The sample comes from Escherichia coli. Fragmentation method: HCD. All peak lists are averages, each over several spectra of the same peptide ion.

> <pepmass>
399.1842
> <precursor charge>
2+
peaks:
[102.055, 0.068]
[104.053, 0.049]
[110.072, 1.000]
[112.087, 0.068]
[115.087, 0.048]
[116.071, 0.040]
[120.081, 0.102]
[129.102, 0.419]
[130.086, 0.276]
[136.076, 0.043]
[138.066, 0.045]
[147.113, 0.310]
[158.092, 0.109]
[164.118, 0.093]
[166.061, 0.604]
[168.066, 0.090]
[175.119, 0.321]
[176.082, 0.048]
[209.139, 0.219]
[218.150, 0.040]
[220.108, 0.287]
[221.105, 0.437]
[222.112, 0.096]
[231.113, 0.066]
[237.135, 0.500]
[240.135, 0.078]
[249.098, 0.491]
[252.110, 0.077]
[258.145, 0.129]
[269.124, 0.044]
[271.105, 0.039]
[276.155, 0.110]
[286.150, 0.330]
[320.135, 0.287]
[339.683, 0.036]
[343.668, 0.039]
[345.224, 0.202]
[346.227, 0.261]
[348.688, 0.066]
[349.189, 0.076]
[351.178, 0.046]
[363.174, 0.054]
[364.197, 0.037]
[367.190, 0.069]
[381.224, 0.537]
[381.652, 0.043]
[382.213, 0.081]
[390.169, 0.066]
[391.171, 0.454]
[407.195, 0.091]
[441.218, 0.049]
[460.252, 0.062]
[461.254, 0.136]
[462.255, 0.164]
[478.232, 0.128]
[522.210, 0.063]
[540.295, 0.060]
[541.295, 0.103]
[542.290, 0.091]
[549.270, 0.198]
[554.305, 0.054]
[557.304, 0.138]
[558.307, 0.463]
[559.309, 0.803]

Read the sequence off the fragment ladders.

The neutral mass is 796.354 Da for the 2+ precursor at m/z 399.1842.

Series: y; read from: C-terminus; start: water plus a proton (19.018):
y1 147.113: +128.095 = K
y2 276.155: +129.042 = E
y3 407.195: +131.040 = M
y4 478.232: +71.037 = A
y5 549.270: +71.038 = A
From the last y ion to the intact peptide (MH+): 248.09 = a gap (could be M(+15.99) + T, in either order)

b ions in order from the N-terminus, measured from a proton (1.007):
b2 249.098: +248.091 = a gap (could be M(+15.99) + T, in either order)
b3 320.135: +71.037 = A
b4 391.171: +71.036 = A
b5 522.210: +131.039 = M
Delta mass, final b ion to full peptide (MH+ minus water): 257.14 = a gap (could be E + K, or R + T, in either order)

These steps get as far as {248.091}AAMEK, leaving the gaps open.

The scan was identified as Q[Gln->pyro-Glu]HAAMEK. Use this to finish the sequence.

Gap 248.091 -> Q[Gln->pyro-Glu]H (248.091)
The whole peptide comes to 796.354 Da, against 796.354 measured.

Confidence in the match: secure
Peak labels: y1 at 147.113 | y2 at 276.155 | y3 at 407.195 | y4 at 478.232 | y5 at 549.270 | y6++ at 343.668 | b2 at 249.098 | b3 at 320.135 | b4 at 391.171 | b5 at 522.210 | y1-H2O at 129.102 | y1-NH3 at 130.086 | y2-H2O at 258.145 | a2 at 221.105 | a4 at 363.174 | immonium E at 102.055 | immonium M at 104.053 | immonium H at 110.072 | a2 isotope at 222.112